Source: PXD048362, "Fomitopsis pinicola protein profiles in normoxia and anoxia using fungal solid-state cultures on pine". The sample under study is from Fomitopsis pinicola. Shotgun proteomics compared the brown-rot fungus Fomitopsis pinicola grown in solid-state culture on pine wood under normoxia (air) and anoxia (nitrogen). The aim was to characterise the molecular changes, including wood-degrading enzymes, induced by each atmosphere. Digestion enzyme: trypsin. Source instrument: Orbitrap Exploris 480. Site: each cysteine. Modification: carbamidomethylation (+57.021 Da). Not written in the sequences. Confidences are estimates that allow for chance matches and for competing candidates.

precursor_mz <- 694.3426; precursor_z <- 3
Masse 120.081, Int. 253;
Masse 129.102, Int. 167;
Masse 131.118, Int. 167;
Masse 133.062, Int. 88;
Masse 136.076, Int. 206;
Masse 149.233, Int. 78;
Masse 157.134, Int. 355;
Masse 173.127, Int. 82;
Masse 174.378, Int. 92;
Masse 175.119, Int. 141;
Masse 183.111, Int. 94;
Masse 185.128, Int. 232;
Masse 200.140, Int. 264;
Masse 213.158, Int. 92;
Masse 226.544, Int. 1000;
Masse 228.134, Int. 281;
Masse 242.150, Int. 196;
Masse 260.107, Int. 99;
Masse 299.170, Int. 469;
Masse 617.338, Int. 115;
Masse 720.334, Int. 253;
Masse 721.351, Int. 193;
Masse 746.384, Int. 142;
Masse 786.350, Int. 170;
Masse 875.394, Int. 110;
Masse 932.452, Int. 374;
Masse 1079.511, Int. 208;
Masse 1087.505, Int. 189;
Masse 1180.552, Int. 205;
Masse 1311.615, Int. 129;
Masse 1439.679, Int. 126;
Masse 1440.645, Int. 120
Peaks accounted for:
175.119 y1
617.338 y6
746.384 y7
932.452 y9
1079.511 y10
1180.552 y11
1311.615 y12
1439.679 y14
720.334 y14++
185.128 b2
299.170 b3
157.134 a2
200.140 LN-CO internal
213.158 IV internal
228.134 LN internal
260.107 MGA internal
120.081 immonium F
Best match: ALNIVMGAMTFGEEGKEGAR [confident]
PTMs: none; Elemental formula: C88H145N25O29S2; Calculated mass: 2080.0081 Da; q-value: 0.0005; Source protein: NADP-dependent oxidoreductase domain-containing protein (FOMPIDRAFT_1124669, S8FCD8); Neutral mass: 2080.006 Da; Termini: one end was not made by the enzyme